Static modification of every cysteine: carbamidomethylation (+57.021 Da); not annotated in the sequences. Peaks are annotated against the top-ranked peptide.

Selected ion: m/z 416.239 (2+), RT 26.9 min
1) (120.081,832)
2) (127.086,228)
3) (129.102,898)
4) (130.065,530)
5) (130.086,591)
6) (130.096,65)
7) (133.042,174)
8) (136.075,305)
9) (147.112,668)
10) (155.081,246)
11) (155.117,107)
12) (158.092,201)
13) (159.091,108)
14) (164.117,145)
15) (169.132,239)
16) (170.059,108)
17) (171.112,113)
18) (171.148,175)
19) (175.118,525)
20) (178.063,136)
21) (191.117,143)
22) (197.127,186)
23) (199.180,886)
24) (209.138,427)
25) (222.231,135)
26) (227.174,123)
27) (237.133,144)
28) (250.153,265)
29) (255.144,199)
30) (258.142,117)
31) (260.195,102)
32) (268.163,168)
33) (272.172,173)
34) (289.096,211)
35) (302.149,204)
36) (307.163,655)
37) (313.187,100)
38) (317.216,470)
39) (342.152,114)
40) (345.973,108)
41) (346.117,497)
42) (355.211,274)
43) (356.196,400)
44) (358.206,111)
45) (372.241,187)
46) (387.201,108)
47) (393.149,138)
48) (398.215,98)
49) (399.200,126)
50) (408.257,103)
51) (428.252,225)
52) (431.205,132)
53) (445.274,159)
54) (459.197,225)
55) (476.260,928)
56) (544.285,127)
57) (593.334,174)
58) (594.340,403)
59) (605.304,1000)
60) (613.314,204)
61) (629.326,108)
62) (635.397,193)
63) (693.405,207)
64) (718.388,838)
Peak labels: 605.304 y(5)+, 129.102 y(1)-H2O+, 199.180 a(2)+, 718.388 y(6)+, 147.112 y(1)+, 130.086 y(1)-NH3+, 346.117 int(CQG), 317.216 y(3)+, 459.197 int(LCQG), 428.252 y(4)-NH3+, 133.042 Imm-C(cam), 445.274 y(4)+, 227.174 b(2)+, 387.201 b(3)+, 260.195 y(2)+
Sequence: ILCQGLK
Probability correct: 0.60
Other contenders: IICQGIK [0.40]
Mass alone cannot separate the I and L versions.
Observed mass: 830.463 Da

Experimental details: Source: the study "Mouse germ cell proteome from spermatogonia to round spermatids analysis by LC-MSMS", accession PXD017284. The analysed material came from Mus musculus. Recorded for this sample: material: male germ cells; fraction: fraction 5. The proteins had been digested by trypsin. Spectra were recorded on Q Exactive HF using HCD fragmentation.